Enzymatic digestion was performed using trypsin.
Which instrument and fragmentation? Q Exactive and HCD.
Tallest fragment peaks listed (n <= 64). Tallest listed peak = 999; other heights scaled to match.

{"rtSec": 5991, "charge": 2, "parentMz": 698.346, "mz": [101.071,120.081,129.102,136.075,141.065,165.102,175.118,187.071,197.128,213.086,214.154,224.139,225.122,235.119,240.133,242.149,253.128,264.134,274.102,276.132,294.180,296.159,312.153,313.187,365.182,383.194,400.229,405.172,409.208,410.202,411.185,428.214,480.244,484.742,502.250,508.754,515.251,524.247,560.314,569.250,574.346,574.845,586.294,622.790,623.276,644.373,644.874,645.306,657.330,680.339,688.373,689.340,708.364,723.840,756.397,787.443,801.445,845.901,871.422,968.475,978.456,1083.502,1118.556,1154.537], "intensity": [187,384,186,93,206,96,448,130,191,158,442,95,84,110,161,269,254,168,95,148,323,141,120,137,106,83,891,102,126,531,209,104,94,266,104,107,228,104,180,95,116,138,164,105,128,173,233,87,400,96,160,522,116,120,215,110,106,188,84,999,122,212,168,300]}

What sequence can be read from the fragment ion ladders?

Converting the precursor at m/z 698.346 (2+) to neutral mass gives 1394.677 Da.

y series, reading in from the C-terminus, initial value water plus a proton (19.018):
y1 175.118: +156.100 = R
y3 400.229: +225.111 = perhaps P + Q (order unknown)
y4 515.251: +115.022 = D
y5 586.294: +71.043 = A
y6 657.330: +71.036 = A
y7 756.397: +99.067 = V
y8 871.422: +115.025 = D
y9 968.475: +97.053 = P
y10 1083.502: +115.027 = D
y11 1154.537: +71.035 = A
From the last y ion to the whole peptide (MH+): 241.15 = perhaps L/I + Q (order unknown)

For the b series, read from the N-terminus and start from a proton (1.007):
b2 242.149: +241.142 = perhaps L/I + Q (order unknown)
b3 313.187: +71.038 = A
b4 428.214: +115.027 = D

Combined: <241.142>ADPDVAAD<225.111>R. These steps give only the mass of each gap.

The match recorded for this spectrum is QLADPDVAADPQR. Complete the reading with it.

QL accounts for the 241.142 gap (calc. 241.143).
PQ accounts for the 225.111 gap (calc. 225.111).
Total: 1394.679 Da calculated, 1394.677 Da from the precursor.

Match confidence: confident
Fragment matches:
175.118  y1 +R
400.229  y3 +PQ
515.251  y4 +D
586.294  y5 +A
657.330  y6 +A
756.397  y7 +V
871.422  y8 +D
968.475  y9 +P
484.742  y9²⁺
1083.502  y10 +D
1154.537  y11 +A
242.149  b2 +QL
313.187  b3 +A
428.214  b4 +D
224.139  b2-H2O
225.122  b2-NH3
296.159  b3-NH3
410.202  b4-H2O
411.185  b4-NH3
978.456  b10-H2O
101.071  a1
214.154  a2
689.340  prec-H2O²⁺
187.071  internal AD
213.086  internal DP
312.153  internal PDV
383.194  internal PDVA